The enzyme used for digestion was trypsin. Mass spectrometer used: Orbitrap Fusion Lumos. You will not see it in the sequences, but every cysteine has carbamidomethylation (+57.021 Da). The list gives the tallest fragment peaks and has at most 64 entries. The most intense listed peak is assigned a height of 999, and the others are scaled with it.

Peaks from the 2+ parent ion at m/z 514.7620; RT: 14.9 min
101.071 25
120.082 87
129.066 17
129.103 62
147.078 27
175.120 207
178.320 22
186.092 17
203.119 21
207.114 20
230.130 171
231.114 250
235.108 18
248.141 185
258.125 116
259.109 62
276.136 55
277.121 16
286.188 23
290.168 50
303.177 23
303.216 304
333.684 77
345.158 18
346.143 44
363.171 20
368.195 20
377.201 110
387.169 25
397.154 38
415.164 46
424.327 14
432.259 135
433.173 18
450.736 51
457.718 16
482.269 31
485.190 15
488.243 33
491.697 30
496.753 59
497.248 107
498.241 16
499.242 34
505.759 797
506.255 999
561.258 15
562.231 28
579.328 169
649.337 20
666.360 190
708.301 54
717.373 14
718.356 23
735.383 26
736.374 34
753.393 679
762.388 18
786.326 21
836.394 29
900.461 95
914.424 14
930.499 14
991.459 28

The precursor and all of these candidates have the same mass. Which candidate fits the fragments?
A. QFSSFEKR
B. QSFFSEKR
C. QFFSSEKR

A
b and y ion matches: 13 for A, 8 for B and 8 for C.

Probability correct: 0.99
Fragment matches: 101.071 [a1]; 120.082 [immonium F]; 175.120 [y1]; 207.114 [internal-FS-CO]; 235.108 [internal-FS]; 248.141 [a2]; 258.125 [b2-H2O]; 259.109 [b2-NH3]; 276.136 [b2]; 277.121 [internal-FE]; 286.188 [y2-NH3]; 290.168 [y4²⁺]; 303.216 [y2]; 333.684 [y5²⁺]; 345.158 [b3-H2O]; 346.143 [b3-NH3]; 363.171 [b3]; 368.195 [y6-H2O²⁺]; 377.201 [y6²⁺]; 432.259 [y3]; 433.173 [b4-NH3]; 450.736 [y7²⁺]; 505.759 [p-H2O²⁺]; 506.255 [p-NH3²⁺]; 579.328 [y4]; 649.337 [y5-NH3]; 666.360 [y5]; 708.301 [b6-H2O]; 735.383 [y6-H2O]; 736.374 [y6-NH3]; 753.393 [y6]; 836.394 [b7-H2O]; 900.461 [y7]